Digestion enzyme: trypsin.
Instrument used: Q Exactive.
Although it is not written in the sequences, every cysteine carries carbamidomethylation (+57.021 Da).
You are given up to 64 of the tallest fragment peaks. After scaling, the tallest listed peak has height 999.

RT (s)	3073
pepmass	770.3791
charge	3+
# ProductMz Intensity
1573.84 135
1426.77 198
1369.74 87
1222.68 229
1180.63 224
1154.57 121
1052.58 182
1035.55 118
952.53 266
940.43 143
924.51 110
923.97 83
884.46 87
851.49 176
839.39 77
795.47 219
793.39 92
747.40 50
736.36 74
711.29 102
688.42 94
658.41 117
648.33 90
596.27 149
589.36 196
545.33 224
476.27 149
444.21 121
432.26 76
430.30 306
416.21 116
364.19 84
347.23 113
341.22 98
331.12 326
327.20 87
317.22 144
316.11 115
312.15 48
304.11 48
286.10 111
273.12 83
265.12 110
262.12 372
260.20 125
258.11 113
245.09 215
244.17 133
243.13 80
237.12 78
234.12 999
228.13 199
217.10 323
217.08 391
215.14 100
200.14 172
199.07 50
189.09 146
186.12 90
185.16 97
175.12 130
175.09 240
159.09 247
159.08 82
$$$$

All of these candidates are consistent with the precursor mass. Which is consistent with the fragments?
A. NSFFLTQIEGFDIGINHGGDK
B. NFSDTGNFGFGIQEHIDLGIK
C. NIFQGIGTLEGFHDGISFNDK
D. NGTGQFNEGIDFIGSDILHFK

NFSDTGNFGFGIQEHIDLGIK (B). Looking at matched b and y ions, we get 1 for A, 13 for B, 1 for C and 1 for D.

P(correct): 99%
Fragment ions: 234.12 a2, 245.09 b2-NH3, 260.20 y2, 262.12 b2, 273.12 int TGN, 286.10 int SDT-H2O, 304.11 int SDT, 317.22 y3, 430.30 y4, 545.33 y5, 658.41 y6, 795.47 y7, 924.51 y8, 1035.55 y9-NH3, 1052.58 y9, 1222.68 y11, 1369.74 y12, 1426.77 y13, 1573.84 y14
Probable co-eluting peptide: EGELVFGVAHIFASFNDTFIHVTDLSGR [z=4] - 175.12 y1, 316.11 b3, 432.26 y4, 648.33 y6, 747.40 y7, 884.46 y8